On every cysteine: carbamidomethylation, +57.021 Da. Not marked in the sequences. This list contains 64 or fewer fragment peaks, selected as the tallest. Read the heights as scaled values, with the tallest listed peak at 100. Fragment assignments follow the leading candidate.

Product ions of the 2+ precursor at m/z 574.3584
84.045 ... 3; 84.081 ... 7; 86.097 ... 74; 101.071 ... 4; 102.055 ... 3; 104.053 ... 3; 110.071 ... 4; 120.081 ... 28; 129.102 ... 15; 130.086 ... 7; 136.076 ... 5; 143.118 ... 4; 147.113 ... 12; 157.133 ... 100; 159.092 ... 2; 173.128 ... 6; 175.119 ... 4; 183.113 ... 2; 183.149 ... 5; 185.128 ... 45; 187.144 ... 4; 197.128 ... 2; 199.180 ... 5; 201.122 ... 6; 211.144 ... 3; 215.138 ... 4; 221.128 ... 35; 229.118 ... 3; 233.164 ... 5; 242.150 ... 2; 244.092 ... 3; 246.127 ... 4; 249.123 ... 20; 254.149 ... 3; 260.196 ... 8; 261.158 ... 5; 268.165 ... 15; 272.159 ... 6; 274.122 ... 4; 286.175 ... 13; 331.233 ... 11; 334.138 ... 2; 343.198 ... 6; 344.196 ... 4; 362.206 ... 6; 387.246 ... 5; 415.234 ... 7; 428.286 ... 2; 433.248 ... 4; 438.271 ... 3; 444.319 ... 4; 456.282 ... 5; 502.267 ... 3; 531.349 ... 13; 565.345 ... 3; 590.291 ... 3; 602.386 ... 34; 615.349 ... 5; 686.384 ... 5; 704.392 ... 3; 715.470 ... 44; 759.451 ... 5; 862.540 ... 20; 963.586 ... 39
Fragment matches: 147.113: y1 +K, 260.196: y2 +L, 331.233: y3 +A, 444.319: y4 +L, 531.349: y5 +S, 602.386: y6 +A, 715.470: y7 +L, 862.540: y8 +F, 963.586: y9 +T, 185.128: b2 +AI, 286.175: b3 +T, 433.248: b4 +F, 704.392: b7 +LAS, 129.102: y1-H2O, 130.086: y1-NH3, 268.165: b3-H2O, 415.234: b4-H2O, 686.384: b7-H2O, 157.133: a2, 173.128: SL-CO internal, 183.113: SL-H2O internal, 187.144: IT-CO internal, 197.128: IT-H2O internal, 201.122: SL internal, 215.138: IT internal, 221.128: TF-CO internal, 233.164: FL-CO internal, 249.123: TF internal, 254.149: LAS-H2O internal, 261.158: FL internal, 272.159: LAS internal, 343.198: ASLA internal, 344.196: ITF-H2O internal, 362.206: ITF internal, 84.081: immonium K-NH3, 86.097: immonium L/I, 120.081: immonium F
Sequences that fit:
- AITFLASLALK (almost certain)
Modified residues: none
Bond coverage: 9 of 10
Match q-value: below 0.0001
From protein: Pentatricopeptide repeat-containing protein 2, mitochondrial (100121091, A0A7M7LJG7)
Species: Nasonia vitripennis
Neutral mass: 1146.702 Da
Residues the ladder does not order: A1-I2

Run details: Taxon: Nasonia vitripennis. The peptides result from digestion with trypsin. Instrument = Q Exactive HF.